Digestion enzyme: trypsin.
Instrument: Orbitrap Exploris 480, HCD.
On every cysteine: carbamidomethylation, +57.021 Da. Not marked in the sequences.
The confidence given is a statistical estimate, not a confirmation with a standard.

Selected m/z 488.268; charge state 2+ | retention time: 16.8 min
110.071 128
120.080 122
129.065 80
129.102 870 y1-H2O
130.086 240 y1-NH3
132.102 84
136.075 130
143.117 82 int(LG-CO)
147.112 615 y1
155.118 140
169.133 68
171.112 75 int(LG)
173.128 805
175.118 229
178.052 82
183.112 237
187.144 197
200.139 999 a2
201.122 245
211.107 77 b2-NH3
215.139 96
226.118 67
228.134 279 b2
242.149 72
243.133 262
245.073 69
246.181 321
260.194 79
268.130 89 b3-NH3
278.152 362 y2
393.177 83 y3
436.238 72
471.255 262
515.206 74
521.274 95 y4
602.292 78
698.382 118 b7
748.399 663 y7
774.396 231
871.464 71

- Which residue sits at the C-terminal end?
  The residue is lysine (K).

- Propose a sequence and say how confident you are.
  #1 NLGGIKDMK - 99%

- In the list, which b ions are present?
  b2 and b7.